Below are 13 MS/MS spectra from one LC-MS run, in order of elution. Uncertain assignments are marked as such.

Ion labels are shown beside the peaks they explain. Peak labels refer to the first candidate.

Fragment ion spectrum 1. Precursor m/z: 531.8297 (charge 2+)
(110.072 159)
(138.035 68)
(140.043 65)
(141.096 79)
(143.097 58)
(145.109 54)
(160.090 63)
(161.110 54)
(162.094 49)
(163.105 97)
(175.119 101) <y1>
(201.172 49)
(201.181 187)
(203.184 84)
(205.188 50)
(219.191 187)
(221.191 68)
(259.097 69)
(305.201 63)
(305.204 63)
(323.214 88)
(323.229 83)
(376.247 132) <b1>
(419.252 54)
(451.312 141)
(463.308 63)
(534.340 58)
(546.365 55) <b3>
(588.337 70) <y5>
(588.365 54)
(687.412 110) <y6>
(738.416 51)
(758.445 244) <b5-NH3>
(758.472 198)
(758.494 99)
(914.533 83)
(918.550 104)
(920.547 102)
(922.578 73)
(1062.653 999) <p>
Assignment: (itraq8)-AVAQTIR
Conf.: almost certain, 98%
Observed mass: 1061.645 Da
Residues the ladder does not order: Q4-I6

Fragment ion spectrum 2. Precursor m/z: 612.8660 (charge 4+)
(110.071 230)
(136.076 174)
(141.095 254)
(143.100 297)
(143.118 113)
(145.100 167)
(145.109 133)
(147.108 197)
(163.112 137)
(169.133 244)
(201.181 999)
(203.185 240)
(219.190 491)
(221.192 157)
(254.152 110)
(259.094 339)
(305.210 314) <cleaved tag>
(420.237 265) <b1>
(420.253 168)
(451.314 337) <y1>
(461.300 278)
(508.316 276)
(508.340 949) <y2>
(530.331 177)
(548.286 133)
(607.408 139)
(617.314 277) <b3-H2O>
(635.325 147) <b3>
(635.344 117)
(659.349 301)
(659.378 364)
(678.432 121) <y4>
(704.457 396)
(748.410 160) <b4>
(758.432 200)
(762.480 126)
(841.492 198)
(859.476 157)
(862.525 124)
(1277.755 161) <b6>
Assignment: (itraq8)-DQSLPK(itraq8)PEAPVGLGK(itraq8)
Conf.: almost certain, 99%
Species: Arachis hypogaea
Observed mass: 2447.435 Da
Residues the ladder does not order: Q2-S3, P5-K6, P7-V11, G12-L13

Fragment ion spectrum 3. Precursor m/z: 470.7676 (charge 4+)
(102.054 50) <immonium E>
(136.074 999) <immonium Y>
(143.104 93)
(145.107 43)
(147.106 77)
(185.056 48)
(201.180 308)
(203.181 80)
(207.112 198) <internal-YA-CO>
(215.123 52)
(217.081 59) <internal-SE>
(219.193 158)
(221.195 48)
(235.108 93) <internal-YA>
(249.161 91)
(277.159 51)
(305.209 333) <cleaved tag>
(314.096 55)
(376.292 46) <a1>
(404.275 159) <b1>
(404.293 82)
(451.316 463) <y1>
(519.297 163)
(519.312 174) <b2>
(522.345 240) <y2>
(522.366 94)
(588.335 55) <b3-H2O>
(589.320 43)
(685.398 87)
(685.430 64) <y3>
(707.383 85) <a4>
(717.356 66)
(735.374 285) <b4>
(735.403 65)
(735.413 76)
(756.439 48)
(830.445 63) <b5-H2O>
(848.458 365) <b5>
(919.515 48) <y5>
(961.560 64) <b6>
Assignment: (itraq8)-VDSELIYAYAK(itraq8)
Conf.: almost certain, 99%
Observed mass: 1879.041 Da
Residues the ladder does not order: S3-E4, Y7-A8

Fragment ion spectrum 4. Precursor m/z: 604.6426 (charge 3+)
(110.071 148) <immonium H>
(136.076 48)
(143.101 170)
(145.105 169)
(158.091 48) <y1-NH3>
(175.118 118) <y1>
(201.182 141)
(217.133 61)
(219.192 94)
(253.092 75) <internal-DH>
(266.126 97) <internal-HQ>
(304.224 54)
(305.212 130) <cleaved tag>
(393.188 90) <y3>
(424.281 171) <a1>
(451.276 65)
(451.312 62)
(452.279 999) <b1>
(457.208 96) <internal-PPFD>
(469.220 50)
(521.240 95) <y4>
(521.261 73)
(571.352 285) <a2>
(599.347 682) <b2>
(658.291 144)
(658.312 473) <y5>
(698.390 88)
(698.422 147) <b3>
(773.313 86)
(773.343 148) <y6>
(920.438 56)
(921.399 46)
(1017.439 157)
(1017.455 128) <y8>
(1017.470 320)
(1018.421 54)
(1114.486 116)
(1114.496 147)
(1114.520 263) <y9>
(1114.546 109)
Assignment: (itraq8)-FFVPPFDHQSMR
Conf.: almost certain, 99%
Observed mass: 1810.906 Da
Residues the ladder does not order: P5-F6, S10-M11

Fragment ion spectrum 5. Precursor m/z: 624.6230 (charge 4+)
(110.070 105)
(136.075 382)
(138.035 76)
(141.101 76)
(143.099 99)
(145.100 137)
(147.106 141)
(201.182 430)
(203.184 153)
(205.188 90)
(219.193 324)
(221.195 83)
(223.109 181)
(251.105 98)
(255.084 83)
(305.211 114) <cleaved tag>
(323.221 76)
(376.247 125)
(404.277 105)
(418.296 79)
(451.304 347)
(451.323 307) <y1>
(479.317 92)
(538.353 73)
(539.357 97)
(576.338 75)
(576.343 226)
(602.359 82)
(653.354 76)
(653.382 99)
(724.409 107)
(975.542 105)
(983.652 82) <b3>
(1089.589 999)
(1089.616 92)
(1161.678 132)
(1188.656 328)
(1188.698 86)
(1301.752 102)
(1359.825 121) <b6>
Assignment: (itraq8)-K(itraq8)FVQTFFLAPQEK(itraq8)
Conf.: highly likely, 90%
Observed mass: 2494.463 Da
Residues the ladder does not order: K1-V3, Q4-F6, F7-E12

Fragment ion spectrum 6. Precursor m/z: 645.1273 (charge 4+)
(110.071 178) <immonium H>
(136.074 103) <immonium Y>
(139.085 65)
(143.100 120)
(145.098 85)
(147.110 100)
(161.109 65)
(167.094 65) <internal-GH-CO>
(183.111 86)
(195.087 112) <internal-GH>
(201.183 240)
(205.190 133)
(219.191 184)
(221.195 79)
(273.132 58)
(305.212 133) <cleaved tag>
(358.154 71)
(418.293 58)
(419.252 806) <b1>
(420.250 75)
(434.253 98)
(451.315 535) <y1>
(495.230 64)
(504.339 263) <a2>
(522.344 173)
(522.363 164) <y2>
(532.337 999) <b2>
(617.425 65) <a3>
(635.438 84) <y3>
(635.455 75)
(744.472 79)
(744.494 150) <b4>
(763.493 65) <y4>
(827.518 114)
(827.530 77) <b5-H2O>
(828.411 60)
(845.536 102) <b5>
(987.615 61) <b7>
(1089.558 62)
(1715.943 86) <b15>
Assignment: (itraq8)-NILVTAASGGVGHYAVQLAK(itraq8)
Conf.: almost certain, 99%
Observed mass: 2576.480 Da
Residues the ladder does not order: L3-V4, S8-A15

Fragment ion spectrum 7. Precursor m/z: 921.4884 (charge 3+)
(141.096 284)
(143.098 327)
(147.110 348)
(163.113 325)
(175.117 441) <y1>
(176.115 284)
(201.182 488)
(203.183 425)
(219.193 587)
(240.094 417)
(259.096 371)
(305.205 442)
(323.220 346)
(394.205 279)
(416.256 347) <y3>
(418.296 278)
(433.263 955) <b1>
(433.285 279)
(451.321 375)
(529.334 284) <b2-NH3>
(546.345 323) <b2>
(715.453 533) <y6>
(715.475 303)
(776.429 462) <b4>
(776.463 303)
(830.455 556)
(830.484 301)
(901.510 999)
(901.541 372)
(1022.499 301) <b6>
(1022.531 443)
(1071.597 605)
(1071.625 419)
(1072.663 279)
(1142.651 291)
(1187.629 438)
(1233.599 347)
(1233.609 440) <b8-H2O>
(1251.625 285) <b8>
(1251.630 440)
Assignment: (itraq8)-QLTEMDQTIEQAGIANSVIIQR
Conf.: highly likely, 90%
Observed mass: 2761.443 Da
Residues the ladder does not order: T3-E4, M5-D6, Q7-T8, I9-N16, S17-I19, I20-Q21

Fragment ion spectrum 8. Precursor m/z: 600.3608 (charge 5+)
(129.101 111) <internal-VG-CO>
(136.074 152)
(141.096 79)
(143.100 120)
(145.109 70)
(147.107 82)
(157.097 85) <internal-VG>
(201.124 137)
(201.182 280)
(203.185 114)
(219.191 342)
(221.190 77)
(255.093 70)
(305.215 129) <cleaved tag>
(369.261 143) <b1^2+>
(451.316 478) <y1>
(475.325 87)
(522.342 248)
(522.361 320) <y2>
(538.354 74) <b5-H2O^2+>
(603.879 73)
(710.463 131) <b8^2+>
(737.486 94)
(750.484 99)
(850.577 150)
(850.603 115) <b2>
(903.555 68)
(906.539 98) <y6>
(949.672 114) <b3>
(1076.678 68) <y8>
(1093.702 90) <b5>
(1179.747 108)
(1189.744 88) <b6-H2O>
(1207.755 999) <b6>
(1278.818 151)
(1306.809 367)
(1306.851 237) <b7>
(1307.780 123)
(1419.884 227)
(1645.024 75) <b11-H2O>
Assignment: (itraq8)-K(itraq8)LVGSNVLVSGMQGLGVDIAK(itraq8)
Conf.: almost certain, 99%
Species: Arachis hypogaea
Observed mass: 2996.768 Da
Residues the ladder does not order: G4-S5, V9-Q13, G14-L15, G16-I19

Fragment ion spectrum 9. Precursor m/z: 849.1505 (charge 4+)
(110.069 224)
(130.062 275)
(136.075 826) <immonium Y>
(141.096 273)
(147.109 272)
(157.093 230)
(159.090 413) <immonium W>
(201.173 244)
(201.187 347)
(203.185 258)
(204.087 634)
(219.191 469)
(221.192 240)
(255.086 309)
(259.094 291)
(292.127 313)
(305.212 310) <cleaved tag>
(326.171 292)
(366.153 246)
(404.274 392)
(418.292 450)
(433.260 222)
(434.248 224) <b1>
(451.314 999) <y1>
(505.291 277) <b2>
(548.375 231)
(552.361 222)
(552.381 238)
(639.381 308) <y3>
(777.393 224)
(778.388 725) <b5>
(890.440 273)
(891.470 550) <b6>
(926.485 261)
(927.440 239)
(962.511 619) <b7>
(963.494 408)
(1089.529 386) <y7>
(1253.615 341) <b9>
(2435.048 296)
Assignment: (itraq8)-EASEGIAYQWTYMVENQYGDDGMK(itraq8)
Conf.: highly likely, 90%
Species: Arachis hypogaea
Observed mass: 3392.573 Da
Residues the ladder does not order: S3-G5, Y8-Q9, W10-Q17, Y18-D21, G22-M23

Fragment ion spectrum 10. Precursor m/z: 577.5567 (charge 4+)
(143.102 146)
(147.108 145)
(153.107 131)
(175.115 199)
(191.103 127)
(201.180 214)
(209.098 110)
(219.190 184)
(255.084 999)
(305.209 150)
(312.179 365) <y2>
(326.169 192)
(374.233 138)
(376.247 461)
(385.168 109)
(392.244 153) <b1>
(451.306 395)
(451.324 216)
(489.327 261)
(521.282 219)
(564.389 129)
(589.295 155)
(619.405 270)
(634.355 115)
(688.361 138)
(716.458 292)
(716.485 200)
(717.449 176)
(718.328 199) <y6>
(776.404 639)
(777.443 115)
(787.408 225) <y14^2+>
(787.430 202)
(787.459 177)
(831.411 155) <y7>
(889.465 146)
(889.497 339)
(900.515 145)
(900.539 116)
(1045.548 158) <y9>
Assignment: (itraq8)-SQTITDNVVTILGSFDHR
Conf.: highly likely, 90%
Observed mass: 2306.198 Da
Residues the ladder does not order: Q2-I4, T5-V9, T10-I11, G13-D16, H17-R18

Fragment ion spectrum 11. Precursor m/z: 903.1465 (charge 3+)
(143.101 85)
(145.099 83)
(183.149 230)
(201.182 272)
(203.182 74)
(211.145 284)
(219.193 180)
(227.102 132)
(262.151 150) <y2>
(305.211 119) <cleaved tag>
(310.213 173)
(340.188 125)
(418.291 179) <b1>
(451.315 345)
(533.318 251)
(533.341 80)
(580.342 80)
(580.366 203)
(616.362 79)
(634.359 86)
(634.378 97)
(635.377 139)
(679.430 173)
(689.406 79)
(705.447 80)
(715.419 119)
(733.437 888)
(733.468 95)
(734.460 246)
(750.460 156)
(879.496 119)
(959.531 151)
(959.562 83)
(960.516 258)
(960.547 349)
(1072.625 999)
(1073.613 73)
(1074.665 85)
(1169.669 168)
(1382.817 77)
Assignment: (itraq8)-ITK(itraq8)EEFELIFDELDDSR
Conf.: about even, 60%
Next best: (itraq8)-NFRPEC(cam)LLGEGGFGRVYK(itraq8), less likely, 5%
Observed mass: 2706.418 Da
Probably co-isolated: (itraq8)-IDTVPELPLVVSDAAEAVEK(itraq8) (3+), giving 451.315 is y1, 679.430 is y3, 733.437 is b4, 959.531 is b6, 1072.625 is b7, 1169.669 is b8

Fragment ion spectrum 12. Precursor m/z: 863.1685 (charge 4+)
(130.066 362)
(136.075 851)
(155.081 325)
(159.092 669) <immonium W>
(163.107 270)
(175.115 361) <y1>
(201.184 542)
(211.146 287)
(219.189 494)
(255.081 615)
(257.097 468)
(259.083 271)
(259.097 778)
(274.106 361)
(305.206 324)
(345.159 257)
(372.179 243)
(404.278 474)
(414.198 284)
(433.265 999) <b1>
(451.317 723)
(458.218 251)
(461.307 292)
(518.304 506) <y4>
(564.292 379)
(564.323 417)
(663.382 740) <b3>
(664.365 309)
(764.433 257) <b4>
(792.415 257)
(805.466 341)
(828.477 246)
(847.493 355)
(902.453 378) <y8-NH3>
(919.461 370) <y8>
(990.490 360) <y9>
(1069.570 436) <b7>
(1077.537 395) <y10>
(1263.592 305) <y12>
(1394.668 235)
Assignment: (itraq8)-QMVTTFGMSDIGPWSLMDASAQSADVIMR
Conf.: highly likely, 90%
Observed mass: 3448.645 Da
Residues the ladder does not order: M2-V3, T5-G7, M8-M17, D18-A19, Q22-D25, V26-M28

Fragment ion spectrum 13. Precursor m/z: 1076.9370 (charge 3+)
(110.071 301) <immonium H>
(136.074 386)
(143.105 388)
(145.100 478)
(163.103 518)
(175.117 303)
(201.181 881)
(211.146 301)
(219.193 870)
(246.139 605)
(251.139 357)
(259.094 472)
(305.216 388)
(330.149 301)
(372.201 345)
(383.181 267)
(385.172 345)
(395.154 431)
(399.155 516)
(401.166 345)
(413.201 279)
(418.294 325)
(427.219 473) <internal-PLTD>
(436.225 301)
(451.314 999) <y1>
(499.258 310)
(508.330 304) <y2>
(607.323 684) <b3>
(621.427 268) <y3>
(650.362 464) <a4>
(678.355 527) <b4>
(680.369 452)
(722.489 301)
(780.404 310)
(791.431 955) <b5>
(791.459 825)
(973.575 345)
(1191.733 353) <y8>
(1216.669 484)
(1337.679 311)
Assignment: (itraq8)-MGNALPLTDMPLGTAIHNIEITLGK(itraq8)
Conf.: highly likely, 90%
Species: Arachis hypogaea
Observed mass: 3227.789 Da
Residues the ladder does not order: M1-N3, P6-H17, N18-T22

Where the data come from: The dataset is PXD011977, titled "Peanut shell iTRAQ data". Sample origin: Arachis hypogaea. Recorded for this sample: run type: fraction series; material: shell; extract: high-pH reversed-phase peptide fraction; itraq channels: mixed treatment conditions. Proteolysis: trypsin. The peptides were measured on TripleTOF 5600.